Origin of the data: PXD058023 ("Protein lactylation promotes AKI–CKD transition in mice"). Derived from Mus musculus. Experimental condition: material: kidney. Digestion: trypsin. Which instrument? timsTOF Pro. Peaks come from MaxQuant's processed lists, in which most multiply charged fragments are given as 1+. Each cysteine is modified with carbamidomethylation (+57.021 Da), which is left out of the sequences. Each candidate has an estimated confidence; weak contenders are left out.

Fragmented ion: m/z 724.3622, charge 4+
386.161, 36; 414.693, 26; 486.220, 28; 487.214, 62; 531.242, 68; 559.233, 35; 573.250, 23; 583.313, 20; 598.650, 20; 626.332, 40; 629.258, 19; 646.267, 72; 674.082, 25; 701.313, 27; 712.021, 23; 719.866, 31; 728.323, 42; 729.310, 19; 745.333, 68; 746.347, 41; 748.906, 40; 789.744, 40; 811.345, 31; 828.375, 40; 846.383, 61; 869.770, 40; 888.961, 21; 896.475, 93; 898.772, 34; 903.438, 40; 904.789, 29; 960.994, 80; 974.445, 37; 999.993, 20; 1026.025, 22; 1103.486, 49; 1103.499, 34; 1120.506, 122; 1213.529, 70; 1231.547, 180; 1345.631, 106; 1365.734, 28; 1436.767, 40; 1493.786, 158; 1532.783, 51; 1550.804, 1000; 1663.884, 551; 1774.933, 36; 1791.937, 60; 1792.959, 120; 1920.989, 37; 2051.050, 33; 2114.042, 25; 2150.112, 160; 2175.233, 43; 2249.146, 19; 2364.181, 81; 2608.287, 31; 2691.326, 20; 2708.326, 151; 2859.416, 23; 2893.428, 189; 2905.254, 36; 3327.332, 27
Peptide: SVTNEDVTQEQLGGAK(lac)THTTVSGVAHR
Chance of being right: 0.85
Chemical formula: C119H196N38O46 | Precursor mass error: +1.1 ppm | Share of listed intensity explained: 72% | Bond coverage: 15 of 26 | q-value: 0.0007 | Source protein: Propionyl-CoA carboxylase beta chain, mitochondrial (Pccb, Q99MN9) | Residues: 235-261 | Taxon: Mus musculus | Precursor neutral mass: 2893.420 Da
Ion assignments:
626.332 y6
583.313 y11^2
1365.734 y12
1436.767 y13
1493.786 y14
1550.804 y15
1663.884 y16
1791.937 y17
896.475 y17^2
1920.989 y18
960.994 y18^2
2150.112 y20
2249.146 y21
2364.181 y22
869.770 y24^3
2708.326 y25
903.438 y25^3
531.242 b5
646.267 b6
745.333 b7
846.383 b8
974.445 b9
1103.486 b10
1231.547 b11
1532.783 y15-18
1774.933 y17-17
2691.326 y25-17
728.323 b7-17
828.375 b8-18
1213.529 b11-18
719.866 prec-18^4
487.214 int TQEQ